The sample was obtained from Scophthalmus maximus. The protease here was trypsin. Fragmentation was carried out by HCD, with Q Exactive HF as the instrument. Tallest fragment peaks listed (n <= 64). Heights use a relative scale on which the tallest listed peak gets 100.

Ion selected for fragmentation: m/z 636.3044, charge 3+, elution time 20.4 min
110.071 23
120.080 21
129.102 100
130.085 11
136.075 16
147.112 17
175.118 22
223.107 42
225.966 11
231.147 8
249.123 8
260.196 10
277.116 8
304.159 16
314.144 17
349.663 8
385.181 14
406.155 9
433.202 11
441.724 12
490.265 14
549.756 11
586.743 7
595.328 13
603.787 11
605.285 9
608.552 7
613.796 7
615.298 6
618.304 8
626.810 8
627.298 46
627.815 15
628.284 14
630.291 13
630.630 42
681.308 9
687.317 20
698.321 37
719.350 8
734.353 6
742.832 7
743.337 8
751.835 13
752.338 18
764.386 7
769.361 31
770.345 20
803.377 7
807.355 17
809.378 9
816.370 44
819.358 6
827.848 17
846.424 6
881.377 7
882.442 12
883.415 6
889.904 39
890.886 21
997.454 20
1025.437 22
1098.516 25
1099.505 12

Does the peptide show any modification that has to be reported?
Yes, it is modified: carbamidomethylation on H12.

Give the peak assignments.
{"175.12": "y1 +R", "304.16": "y2 +E", "433.20": "y3 +E", "314.14": "y4++ +H(+57.02)", "698.32": "y5 +A", "349.66": "y5++", "769.36": "y6 +A", "385.18": "y6++", "882.44": "y7 +L", "441.72": "y7++", "997.45": "y8 +D", "1098.52": "y9 +T", "549.76": "y9++", "613.80": "y10++ +Q", "687.32": "y11++ +F", "751.84": "y12++ +E", "816.37": "y13++ +E", "889.90": "y14++ +F", "809.38": "b6", "1025.44": "b8 +TD", "605.29": "b10++ +LA", "681.31": "y5-NH3", "752.34": "y6-NH3", "742.83": "y12-H2O++", "743.34": "y12-NH3++", "807.36": "y13-H2O++", "881.38": "y14-NH3++", "630.29": "parent-H2O+++", "630.63": "parent-NH3+++", "249.12": "internal-FE-CO", "277.12": "internal-FE", "110.07": "imm(H)", "120.08": "imm(F)"}

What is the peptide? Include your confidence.
KFEEFQTDLAAH(+57.02)EER 90%

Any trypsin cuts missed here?
1 altogether: after K1.

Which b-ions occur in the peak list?
b6, b8 and b10.